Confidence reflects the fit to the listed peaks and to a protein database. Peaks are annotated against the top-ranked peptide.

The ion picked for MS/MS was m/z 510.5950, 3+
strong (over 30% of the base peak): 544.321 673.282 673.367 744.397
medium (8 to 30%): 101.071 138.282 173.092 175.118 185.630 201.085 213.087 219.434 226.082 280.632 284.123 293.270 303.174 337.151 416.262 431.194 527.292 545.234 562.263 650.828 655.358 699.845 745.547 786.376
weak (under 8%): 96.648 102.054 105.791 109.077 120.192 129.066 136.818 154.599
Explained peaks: 101.071 is imm Q, 102.054 is imm E, 173.092 is int(AE-CO), 175.118 is y1, 201.085 is int(AE), 213.087 is b2, 284.123 is b3, 303.174 is y2, 416.262 is y3, 431.194 is b4, 527.292 is y4-NH3, 544.321 is y4, 545.234 is b5, 650.828 is y11-NH3^2, 655.358 is y5-H2O, 673.282 is b6, 673.367 is y5, 744.397 is y6, 786.376 is b7
Potential peptides:
- DPAFNQLAEQLQR | 0.98
Mass error: -0.2 ppm; Backbone bonds with an ion: 11 of 12; Observed mass: 1528.763 Da; Order taken from the database: D1-P2

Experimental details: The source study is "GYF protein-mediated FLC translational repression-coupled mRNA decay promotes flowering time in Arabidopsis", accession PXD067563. The biological material was derived from Arabidopsis thaliana. Experimental condition: material: seedlings; time: 1 week old; genotype: wild type; treatment: GFP-Trap pull-down; extract: GFP-Trap immunoprecipitate, on-bead digest. Digestion of the proteins employed trypsin. Fragmentation was carried out by HCD, with Orbitrap Eclipse as the instrument.